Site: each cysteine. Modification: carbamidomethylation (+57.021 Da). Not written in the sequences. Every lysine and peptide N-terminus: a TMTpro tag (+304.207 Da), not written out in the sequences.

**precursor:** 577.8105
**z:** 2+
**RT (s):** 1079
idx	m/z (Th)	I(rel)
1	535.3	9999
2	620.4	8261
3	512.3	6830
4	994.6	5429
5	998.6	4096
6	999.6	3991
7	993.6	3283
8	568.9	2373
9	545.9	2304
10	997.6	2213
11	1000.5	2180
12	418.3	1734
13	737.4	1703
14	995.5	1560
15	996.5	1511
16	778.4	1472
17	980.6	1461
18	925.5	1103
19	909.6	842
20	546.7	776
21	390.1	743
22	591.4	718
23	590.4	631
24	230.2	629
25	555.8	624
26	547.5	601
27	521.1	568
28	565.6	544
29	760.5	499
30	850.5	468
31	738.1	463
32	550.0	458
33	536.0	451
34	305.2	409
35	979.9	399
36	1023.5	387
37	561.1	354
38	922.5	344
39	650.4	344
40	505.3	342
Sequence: LSDGTMAR
Estimated probability: 99%
Molecular formula: C41[13C]7H84N12[15N]2O16S | Calculated mass: 1153.6086 Da | Error: -1.9 ppm | Cleavages seen: 6 of 7 | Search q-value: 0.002 | Source protein: DNA (cytosine-5)-methyltransferase 1 (DNMT1, P26358) | Location: 1446-1453 | Observed mass: 1153.606 Da
What each peak is:
* 418.3 = b1
* 505.3 = b2
* 535.3 = y5
* 568.9 = precursor-H2O(2+)
* 620.4 = b3
* 650.4 = y6
* 737.4 = y7
* 760.5 = b5-H2O
* 778.4 = b5
* 909.6 = b6
* 980.6 = b7

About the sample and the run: The biological source of the sample is Homo sapiens. Recorded for this sample: strain: HEK293T; material: cell lysate, soluble fraction after heating; treatment: thermal gradient 42-62 °C (PISA); fraction: 2. Peptides were produced with trypsin as the protease. Precursors were fragmented using CID; instrument: Orbitrap Eclipse. Fragment masses are of low resolution, good to about 0.5 m/z.